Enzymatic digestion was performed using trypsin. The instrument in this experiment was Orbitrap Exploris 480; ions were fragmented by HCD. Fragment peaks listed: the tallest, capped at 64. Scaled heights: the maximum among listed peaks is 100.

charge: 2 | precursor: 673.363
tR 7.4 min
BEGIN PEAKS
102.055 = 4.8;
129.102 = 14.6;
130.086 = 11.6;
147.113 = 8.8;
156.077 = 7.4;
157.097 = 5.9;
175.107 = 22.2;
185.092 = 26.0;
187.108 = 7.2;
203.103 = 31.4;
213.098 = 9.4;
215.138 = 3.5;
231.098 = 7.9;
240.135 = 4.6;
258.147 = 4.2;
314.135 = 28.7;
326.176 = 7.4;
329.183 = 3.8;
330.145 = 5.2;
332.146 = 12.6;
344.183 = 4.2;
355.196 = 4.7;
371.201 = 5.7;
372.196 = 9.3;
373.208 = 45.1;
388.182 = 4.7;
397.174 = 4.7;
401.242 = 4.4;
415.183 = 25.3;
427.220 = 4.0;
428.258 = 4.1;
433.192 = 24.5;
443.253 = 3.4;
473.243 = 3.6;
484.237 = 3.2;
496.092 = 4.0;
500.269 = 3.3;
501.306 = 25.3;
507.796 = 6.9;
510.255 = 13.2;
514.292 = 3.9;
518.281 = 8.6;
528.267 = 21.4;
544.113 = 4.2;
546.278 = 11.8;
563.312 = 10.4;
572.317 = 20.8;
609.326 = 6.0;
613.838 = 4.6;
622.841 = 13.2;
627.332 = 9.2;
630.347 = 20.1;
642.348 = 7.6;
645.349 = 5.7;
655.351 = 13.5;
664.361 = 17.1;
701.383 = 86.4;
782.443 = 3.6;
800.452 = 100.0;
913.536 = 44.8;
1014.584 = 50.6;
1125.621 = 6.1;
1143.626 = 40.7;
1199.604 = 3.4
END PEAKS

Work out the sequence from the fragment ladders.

In neutral form, the 2+ precursor at m/z 673.363 has a mass of 1344.711 Da.

y series read C-terminus first; origin at water plus a proton (19.018):
y1 147.113: +128.095 = K
y3 373.208: +226.095 = tentatively E + P, order unknown
y4 501.306: +128.098 = K
y5 630.347: +129.041 = E
y6 701.383: +71.036 = A
y7 800.452: +99.069 = V
y8 913.536: +113.084 = L/I
y9 1014.584: +101.048 = T
y10 1143.626: +129.042 = E
Spacing between the final y ion and MH+: 202.09 = tentatively A + M, or C + V, or T + T, order unknown

b ladder, starting at 1.007 for a proton, read from the N-terminus:
b2 203.103: +202.096 = tentatively A + M, or C + V, or T + T, order unknown
b3 332.146: +129.043 = E
b4 433.192: +101.046 = T
b5 546.278: +113.086 = L/I
b6 645.349: +99.071 = V

These steps get as far as [202.096]ETLVAEK[226.095]K, leaving the gaps open. Each L may be isoleucine.

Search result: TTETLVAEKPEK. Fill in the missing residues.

Gap 202.096 -> TT (202.095)
Gap 226.095 -> PE (226.095)
Peptide mass: 1344.714 Da (calculated).

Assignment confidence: secure, 99%
Fragment annotation: 102.055 immonium E, 129.102 y1-H2O, 130.086 y1-NH3, 147.113 y1, 175.107 a2, 185.092 b2-H2O, 203.103 b2, 215.138 int. TL, 231.098 int. TE, 258.147 y2-H2O, 314.135 b3-H2O, 329.183 int. AEK, 332.146 b3, 344.183 int. ETL, 355.196 y3-H2O, 373.208 y3, 415.183 b4-H2O, 433.192 b4, 443.253 int. ETLV, 484.237 int. EKPE, 501.306 y4, 507.796 y9++, 518.281 a5, 528.267 b5-H2O, 546.278 b5, 563.312 y10-H2O++, 572.317 y10++, 613.838 y11-H2O++, 622.841 y11++, 627.332 b6-H2O, 630.347 y5, 645.349 b6, 664.361 p-H2O++, 701.383 y6, 782.443 y7-H2O, 800.452 y7, 913.536 y8, 1014.584 y9, 1125.621 y10-H2O, 1143.626 y10